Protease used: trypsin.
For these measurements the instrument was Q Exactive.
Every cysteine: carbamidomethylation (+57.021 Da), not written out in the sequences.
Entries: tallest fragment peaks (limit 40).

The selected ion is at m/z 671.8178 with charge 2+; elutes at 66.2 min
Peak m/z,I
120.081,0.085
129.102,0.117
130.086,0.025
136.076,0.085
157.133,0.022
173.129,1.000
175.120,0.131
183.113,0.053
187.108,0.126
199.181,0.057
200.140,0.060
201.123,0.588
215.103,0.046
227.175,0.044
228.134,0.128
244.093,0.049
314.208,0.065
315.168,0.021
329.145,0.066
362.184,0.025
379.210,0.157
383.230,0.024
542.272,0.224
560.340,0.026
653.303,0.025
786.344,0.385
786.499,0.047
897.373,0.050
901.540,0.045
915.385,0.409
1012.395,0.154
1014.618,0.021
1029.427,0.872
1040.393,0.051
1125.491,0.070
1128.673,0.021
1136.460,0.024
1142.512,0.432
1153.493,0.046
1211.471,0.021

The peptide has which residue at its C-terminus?
R, that is, arginine.

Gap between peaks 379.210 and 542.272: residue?
The spacing comes out at 163.062. That corresponds to tyrosine (Y), residue mass 163.063.

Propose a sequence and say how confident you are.
SLLNEDEYGFR
Confidence: very high, 99%

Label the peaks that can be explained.
120.081 is imm. F, 136.076 is imm. Y, 173.129 is a2, 175.120 is y1, 183.113 is b2-18, 199.181 is internal-LL-28, 200.140 is internal-LN-28, 201.123 is b2, 227.175 is internal-LL, 228.134 is internal-LN, 244.093 is internal-NE, 314.208 is b3, 362.184 is y3-17, 379.210 is y3, 542.272 is y4, 653.303 is y5-18, 786.344 is y6, 897.373 is y7-18, 915.385 is y7, 1012.395 is y8-17, 1029.427 is y8, 1125.491 is y9-17, 1142.512 is y9